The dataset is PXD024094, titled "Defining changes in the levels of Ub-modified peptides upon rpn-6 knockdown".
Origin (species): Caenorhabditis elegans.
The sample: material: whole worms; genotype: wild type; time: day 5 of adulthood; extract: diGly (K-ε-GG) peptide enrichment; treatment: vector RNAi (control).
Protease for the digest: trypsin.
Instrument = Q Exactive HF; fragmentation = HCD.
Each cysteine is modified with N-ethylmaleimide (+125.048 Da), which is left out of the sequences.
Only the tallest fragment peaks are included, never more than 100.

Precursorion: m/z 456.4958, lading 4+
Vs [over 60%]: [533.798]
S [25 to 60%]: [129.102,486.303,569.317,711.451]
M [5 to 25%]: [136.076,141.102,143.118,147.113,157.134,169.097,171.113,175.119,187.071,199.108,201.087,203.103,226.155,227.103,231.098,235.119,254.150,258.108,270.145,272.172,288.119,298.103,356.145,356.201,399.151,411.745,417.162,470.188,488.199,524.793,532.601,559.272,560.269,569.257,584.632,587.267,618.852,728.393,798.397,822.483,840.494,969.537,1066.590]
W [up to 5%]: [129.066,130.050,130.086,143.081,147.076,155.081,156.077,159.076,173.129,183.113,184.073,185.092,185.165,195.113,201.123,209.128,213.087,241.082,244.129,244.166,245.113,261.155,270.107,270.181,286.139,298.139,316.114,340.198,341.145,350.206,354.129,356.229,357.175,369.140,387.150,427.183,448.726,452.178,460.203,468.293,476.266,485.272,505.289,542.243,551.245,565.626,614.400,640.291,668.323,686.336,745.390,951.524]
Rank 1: TEGEAVVAPEEPKPK[+114.0429]K (firm, 98%)
Mods: a diglycine remnant of ubiquitin on K15
Formula: C79H131N21O28
Calculated monoisotopic mass: 1821.9472 Da
Error: +3.8 ppm
Cleavages seen: 13 of 15
Protein's organism: Caenorhabditis elegans
Precursor neutral mass: 1821.954 Da
Order taken from the database: T1-E2, P14-K15
Annotated peaks:
  129.102 y1-H2O
  130.086 y1-NH3
  141.102 int. AP-CO
  143.118 int. AV-CO
  147.113 y1
  159.076 int. EG-CO
  169.097 int. AP
  171.113 int. AV
  187.071 int. EG
  199.108 int. PE-CO
  201.087 int. EA
  203.103 a2
  213.087 b2-H2O
  226.155 int. PK
  227.103 int. PE
  231.098 b2
  258.108 int. GEA
  270.107 b3-H2O
  270.181 int. AVV
  288.119 b3
  298.103 int. EGE-H2O
  298.139 int. APE
  316.114 int. EGE
  340.198 int. PK[+114.0429]
  356.145 int. PEE
  356.201 y8+++
  356.229 y5++
  357.175 int. GEAV
  387.150 int. EGEA
  399.151 b4-H2O
  411.745 y6-H2O++
  417.162 b4
  427.183 int. APEE
  460.203 a5
  468.293 y3-H2O
  470.188 b5-H2O
  476.266 y7-H2O++
  485.272 y7++
  486.303 y3
  488.199 b5
  524.793 y8-H2O++
  533.798 y8++
  559.272 a6
  569.257 b6-H2O
  569.317 y9++
  587.267 b6
  614.400 y4
  618.852 y10++
  668.323 b7-H2O
  686.336 b7
  711.451 y5
  822.483 y6-H2O
  840.494 y6
  951.524 y7-H2O
  969.537 y7
  1066.590 y8